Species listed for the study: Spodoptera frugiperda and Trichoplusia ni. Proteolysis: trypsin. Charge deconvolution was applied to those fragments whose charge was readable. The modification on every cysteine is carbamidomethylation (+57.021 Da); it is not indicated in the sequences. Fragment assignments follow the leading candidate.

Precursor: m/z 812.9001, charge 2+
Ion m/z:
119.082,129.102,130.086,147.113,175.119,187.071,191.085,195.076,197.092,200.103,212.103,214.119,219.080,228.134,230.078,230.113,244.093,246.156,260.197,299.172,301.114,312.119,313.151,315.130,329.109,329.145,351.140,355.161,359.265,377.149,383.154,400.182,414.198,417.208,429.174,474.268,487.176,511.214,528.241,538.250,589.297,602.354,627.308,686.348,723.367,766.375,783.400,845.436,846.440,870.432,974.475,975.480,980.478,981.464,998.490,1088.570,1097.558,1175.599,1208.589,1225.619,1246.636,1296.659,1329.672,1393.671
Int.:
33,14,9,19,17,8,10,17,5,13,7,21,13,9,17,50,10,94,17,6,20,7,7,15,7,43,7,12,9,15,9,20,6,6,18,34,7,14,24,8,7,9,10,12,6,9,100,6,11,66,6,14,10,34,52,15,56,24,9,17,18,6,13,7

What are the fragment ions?
175.12 (y1 +R) | 246.16 (y2 +A) | 474.27 (y4 +LD) | 589.30 (y5 +D) | 686.35 (y6 +P) | 783.40 (y7 +P) | 870.43 (y8 +S) | 998.49 (y9 +Q) | 1097.56 (y10 +V) | 1225.62 (y11 +Q) | 1296.66 (y12 +A) | 214.12 (b2 +VN) | 329.15 (b3 +D) | 400.18 (b4 +A) | 528.24 (b5 +Q) | 627.31 (b6 +V) | 766.38 (y7-NH3) | 980.48 (y9-H2O) | 981.46 (y9-NH3) | 1208.59 (y11-NH3) | 1393.67 (y13-H2O) | 197.09 (b2-NH3) | 312.12 (b3-NH3) | 383.15 (b4-NH3) | 511.21 (b5-NH3) | 187.07 (internal-DA) | 200.10 (internal-AQ) | 228.13 (internal-QV) | 230.08 (internal-ND) | 299.17 (internal-AQV) | 301.11 (internal-NDA) | 313.15 (internal-QSP) | 315.13 (internal-DAQ) | 414.20 (internal-DAQV) | 429.17 (internal-NDAQ) | 538.25 (internal-PPDLD)

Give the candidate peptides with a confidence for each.
VNDAQVQSPPDLDAR (confidence 0.99)

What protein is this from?
Post-GPI attachment to proteins factor 2-like (LOC118263335, A0A2H1WMS1, Spodoptera frugiperda), residues 2 to 16.